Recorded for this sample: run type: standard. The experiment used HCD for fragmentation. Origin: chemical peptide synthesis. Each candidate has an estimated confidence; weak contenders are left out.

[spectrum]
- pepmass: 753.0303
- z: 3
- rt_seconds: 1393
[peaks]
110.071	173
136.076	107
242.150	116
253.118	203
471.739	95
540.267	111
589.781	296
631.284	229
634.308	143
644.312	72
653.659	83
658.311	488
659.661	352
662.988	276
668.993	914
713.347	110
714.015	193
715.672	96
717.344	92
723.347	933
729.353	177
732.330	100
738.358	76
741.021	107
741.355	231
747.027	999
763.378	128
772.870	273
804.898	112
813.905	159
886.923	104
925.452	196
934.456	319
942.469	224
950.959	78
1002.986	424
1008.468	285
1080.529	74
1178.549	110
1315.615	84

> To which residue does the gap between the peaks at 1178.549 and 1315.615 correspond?
Peak-to-peak difference 137.066; matches histidine (H), residue mass 137.059.

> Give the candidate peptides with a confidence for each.
  LQDQLDHRGDHPLTPGSHYA	99%

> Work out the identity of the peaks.
253.118 (y2), 631.284 (y6), 732.330 (y7), 942.469 (y9), 471.739 (y9(2+)), 540.267 (y10(2+)), 772.870 (y14(2+)), 886.923 (y16(2+)), 950.959 (y17(2+)), 634.308 (y17(3+)), 1008.468 (y18(2+)), 242.150 (b2), 713.347 (b6), 1178.549 (b10), 589.781 (b10(2+)), 1315.615 (b11), 658.311 (b11(2+)), 763.378 (b13(2+)), 813.905 (b14(2+)), 934.456 (b17(2+)), 1002.986 (b18(2+)), 804.898 (b14-18(2+)), 925.452 (b17-18(2+)), 747.027 (precursor-18(3+)), 110.071 (H immonium), 136.076 (Y immonium)